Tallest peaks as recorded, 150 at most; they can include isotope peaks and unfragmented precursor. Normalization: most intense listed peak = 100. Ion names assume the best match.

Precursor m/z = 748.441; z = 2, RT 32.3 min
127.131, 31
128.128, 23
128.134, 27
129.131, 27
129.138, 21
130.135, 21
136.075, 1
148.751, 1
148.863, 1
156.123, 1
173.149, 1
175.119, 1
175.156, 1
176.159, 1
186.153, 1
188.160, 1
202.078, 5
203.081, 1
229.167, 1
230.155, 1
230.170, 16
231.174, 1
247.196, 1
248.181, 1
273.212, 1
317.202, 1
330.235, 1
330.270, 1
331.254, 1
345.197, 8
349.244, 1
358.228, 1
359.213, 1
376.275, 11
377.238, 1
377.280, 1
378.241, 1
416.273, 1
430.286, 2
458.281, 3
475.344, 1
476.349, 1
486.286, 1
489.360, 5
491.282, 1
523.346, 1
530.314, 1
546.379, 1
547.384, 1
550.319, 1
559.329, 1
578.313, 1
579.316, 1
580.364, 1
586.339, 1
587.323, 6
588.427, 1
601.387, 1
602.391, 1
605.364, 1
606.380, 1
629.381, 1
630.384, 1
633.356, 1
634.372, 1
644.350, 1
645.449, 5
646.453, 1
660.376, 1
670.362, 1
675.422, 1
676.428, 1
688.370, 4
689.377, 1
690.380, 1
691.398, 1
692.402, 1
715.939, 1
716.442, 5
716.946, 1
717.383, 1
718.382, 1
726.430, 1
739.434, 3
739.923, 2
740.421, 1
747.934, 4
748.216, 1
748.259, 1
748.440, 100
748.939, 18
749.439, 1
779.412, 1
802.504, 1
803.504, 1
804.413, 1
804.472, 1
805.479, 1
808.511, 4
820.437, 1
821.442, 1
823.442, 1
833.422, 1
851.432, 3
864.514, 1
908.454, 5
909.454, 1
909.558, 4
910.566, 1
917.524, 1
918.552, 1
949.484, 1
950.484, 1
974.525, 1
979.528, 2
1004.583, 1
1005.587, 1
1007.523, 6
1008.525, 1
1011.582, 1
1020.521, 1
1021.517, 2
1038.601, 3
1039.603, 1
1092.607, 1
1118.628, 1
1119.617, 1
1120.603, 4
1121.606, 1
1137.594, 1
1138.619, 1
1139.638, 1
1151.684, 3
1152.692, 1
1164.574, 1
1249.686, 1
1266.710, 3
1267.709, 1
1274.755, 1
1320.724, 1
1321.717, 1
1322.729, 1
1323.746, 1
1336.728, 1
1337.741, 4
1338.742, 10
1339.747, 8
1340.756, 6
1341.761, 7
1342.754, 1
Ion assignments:
127.131 → reporter ion
128.128 → reporter ion
128.134 → reporter ion
129.131 → reporter ion
129.138 → reporter ion
130.135 → reporter ion
136.075 → imm(Y)
230.170 → tag ion
231.174 → tag ion iso1
317.202 → a1
345.197 → b1
376.275 → y1
377.280 → y1 iso1
430.286 → a2
458.281 → b2
489.360 → y2
559.329 → a3
587.323 → b3
588.427 → y3
645.449 → y4
646.453 → y4 iso1
660.376 → a4
670.362 → b4-H2O
688.370 → b4
689.377 → b4 iso1
739.434 → precursor-H2O²⁺
739.923 → precursor-NH3²⁺
740.421 → precursor-NH3²⁺ iso1
748.440 → precursor²⁺
748.939 → precursor²⁺ iso1
749.439 → precursor²⁺ iso2
808.511 → y5
823.442 → a5
833.422 → b5-H2O
851.432 → b5
908.454 → b6
909.454 → b6 iso1
909.558 → y6
910.566 → y6 iso1
979.528 → a7
1007.523 → b7
1008.525 → b7 iso1
1038.601 → y7
1039.603 → y7 iso1
1092.607 → a8
1120.603 → b8
1121.606 → b8 iso1
1151.684 → y8
1152.692 → y8 iso1
Suggested sequence: [TMT6plex]-DIETYGVIK[TMT6plex] (tentative) or [TMT6plex]-DIETYGVLK[TMT6plex] (tentative)
Mass alone cannot separate the I and L versions.
Neutral mass: 1494.867 Da

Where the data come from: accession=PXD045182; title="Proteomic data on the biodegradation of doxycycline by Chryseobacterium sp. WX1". The sample was sourced from Chryseobacterium sp. P567. Conditions of this sample: strain: WX1; material: cells; time: 24 h; medium: doxycycline degradation medium. The protease used was trypsin. The fragmentation method was HCD, and the measurements were made on Orbitrap Exploris 480.